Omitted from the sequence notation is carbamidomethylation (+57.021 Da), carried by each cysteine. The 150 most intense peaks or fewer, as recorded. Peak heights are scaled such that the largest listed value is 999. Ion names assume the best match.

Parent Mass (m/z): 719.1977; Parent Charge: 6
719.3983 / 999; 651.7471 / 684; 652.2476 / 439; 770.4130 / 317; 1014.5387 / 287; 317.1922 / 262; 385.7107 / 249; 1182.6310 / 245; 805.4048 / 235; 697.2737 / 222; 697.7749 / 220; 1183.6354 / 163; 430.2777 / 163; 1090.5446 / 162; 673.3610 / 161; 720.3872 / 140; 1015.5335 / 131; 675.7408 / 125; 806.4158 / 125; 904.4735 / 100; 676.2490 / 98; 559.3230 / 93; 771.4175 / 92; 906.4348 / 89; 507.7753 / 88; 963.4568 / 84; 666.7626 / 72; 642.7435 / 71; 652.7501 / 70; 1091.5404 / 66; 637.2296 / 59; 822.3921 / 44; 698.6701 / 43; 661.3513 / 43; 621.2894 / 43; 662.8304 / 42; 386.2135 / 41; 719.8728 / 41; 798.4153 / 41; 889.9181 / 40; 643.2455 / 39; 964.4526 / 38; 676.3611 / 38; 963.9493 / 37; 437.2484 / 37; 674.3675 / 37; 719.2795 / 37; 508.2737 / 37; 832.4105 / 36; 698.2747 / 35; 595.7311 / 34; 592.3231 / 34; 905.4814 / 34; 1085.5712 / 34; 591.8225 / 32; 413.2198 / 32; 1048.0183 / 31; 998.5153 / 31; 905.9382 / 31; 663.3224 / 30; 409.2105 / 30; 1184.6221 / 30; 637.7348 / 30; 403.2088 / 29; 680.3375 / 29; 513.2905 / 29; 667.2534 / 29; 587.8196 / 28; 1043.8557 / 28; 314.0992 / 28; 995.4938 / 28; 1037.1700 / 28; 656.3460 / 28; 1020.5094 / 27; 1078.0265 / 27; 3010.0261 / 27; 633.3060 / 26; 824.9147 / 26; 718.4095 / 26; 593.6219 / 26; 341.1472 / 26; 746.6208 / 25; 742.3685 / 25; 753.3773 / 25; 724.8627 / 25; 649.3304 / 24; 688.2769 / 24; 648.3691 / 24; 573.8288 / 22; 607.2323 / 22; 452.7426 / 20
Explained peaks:
ion	m/z
y_3	317.1922
y_4	430.2777
y_5	559.3230
y_6	673.3610
y_7	770.4130
y_7^2	385.7107
y_9	1014.5387
y_9^2	507.7753
y_10	1085.5712
y_11	1182.6310
y_11^2	591.8225
b_6	676.3611
b_7	805.4048
b_7^2	403.2088
b_8	904.4735
b_8^2	452.7426
b_10	1090.5446
y_6-NH3	656.3460
y_7-NH3	753.3773
y_13-H2O^2	724.8627
a_6	648.3691
int PNE	341.1472
int FPAP	413.2198
y_7^2 isotope	386.2135
y_9^2 isotope	508.2737
y_11^2 isotope	592.3231
y_6 isotope	674.3675
y_7 isotope	771.4175
b_8 isotope	905.4814
y_9 isotope	1015.5335
b_10 isotope	1091.5404
y_11 isotope	1183.6354
Proposed peptides:
1. AIAKEYEVADIDSETGDPIKRPATSADHFPAPFPNEIAAR [90%]
PTMs: none | Cleavages seen: 12 of 39 | From protein: Cytochrome c1 (CCNA_00507, A0A0H3C704) | Species: Caulobacter vibrioides | Neutral mass: 4309.143 Da

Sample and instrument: The analysed material came from Caulobacter vibrioides. Proteins were proteolysed with trypsin. Instrument: Q Exactive Plus; fragmentation: HCD.